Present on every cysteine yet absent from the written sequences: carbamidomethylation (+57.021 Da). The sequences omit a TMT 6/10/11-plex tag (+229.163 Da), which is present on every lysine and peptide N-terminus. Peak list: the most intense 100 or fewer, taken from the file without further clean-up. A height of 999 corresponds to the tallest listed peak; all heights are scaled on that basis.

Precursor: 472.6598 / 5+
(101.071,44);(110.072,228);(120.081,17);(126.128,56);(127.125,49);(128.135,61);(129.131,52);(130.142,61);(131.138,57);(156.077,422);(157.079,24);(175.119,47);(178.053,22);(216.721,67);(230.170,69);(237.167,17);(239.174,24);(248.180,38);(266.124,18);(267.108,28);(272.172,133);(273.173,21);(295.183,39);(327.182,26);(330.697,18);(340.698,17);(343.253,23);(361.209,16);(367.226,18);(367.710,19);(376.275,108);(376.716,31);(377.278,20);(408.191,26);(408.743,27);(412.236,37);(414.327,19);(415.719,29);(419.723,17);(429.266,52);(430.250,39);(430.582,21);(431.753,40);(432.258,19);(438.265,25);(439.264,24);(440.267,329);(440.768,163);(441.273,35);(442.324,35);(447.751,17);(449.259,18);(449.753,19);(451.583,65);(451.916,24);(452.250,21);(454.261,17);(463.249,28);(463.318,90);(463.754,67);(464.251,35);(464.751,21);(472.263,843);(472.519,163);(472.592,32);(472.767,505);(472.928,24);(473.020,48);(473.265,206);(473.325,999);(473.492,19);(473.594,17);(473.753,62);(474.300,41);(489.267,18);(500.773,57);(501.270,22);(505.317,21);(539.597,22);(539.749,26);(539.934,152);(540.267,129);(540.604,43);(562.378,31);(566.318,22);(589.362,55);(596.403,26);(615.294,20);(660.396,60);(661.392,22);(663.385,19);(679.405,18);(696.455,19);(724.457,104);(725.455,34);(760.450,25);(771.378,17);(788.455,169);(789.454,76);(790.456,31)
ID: AHQSVAATGSPSSTQSAVSK
Certainty: good, 90%
Molecular formula: C93[13C]8H169N27[15N]2O35
Precursor mass error: +3.4 ppm
Share of listed intensity explained: 14%
Bonds covered: 8 of 19
Source protein: NADH dehydrogenase [ubiquinone] iron-sulfur protein 7, mitochondrial (Ndufs7, A6K8N6)
Position in protein: 28-47
Protein's organism: Rattus norvegicus
Order taken from the database: A1-H2, T8-A17, V18-S19
Assigned peaks: 101.07 -> Q immonium | 110.07 -> H immonium | 126.13 -> reporter | 127.13 -> reporter | 128.14 -> reporter | 129.13 -> reporter | 130.14 -> reporter | 131.14 -> reporter | 230.17 -> intact tag | 327.18 -> b4++ | 367.71 -> b5-H2O++ | 376.28 -> y1 | 376.72 -> b5++ | 377.28 -> y1 isotope | 412.24 -> b6++ | 438.27 -> b2 | 447.75 -> b7++ | 489.27 -> b8-H2O++ | 562.38 -> y3 | 566.32 -> b3

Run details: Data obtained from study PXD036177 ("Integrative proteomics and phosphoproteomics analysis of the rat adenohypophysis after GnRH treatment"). The sample under study is from Rattus norvegicus. Conditions of this sample: material: adenohypophysis; multiplexed conditions: negative control and GnRH (gonadorelin) treated. The digestion used trypsin. The instrument was Q Exactive HF, and the fragmentation method was HCD.